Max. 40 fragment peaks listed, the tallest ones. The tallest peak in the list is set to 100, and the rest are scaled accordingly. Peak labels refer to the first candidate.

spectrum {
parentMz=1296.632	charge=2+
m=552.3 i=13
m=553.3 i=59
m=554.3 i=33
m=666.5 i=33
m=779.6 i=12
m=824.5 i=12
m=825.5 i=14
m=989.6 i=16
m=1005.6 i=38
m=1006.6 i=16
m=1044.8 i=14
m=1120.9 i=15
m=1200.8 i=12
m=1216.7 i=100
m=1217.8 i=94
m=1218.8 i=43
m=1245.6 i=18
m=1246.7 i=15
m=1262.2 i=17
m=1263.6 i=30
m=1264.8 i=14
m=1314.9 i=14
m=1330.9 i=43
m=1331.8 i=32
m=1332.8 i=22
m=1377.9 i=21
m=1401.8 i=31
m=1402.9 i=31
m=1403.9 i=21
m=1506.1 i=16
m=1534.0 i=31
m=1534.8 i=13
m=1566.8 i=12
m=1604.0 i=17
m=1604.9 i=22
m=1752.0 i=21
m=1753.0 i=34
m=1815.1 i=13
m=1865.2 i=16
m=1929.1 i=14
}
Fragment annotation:
y5 553.3
y6 +I 666.5
y7 +I 779.6
y9 +PE 1005.6
y11 +PN 1216.7
y12 +N 1330.9
y13 +A 1401.8
y15 +AM 1604.0
b9 989.6
b8-H2O 824.5
b8-NH3 825.5
b12-NH3 1245.6
y9 iso1 1006.6
y11 iso1 1217.8
b12-NH3 iso1 1246.7
y12 iso1 1331.8
y13 iso1 1402.9
Peptide matches:
* SMADNPIIFAMANPNPEIIPDDAK[Label:13C(6)15N(2)] [highly likely]
Mods: a heavy SILAC label on K24 | Molecular formula: C107[13C]6H178N26[15N]2O37S2 | Share of listed intensity explained: 56% | Backbone bonds with an ion: 8 of 23 | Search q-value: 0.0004 | Protein match: NADP-dependent malic enzyme, malate dehydrogenase (maeB, A0A0H3K8Z1) | Species: Staphylococcus aureus | Measured neutral mass: 2591.249 Da

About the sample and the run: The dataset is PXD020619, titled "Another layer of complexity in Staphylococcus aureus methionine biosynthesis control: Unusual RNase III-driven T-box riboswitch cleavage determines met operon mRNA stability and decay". The sample was prepared from Staphylococcus aureus subsp. aureus str. Newman. Sample details: strain: Newman; material: cells; medium: chemically defined medium without methionine; treatment: methionine addition after methionine deprivation; dose: 10 mM methionine. The protease used was trypsin. MS2 resolution: low (0.5 m/z tolerance).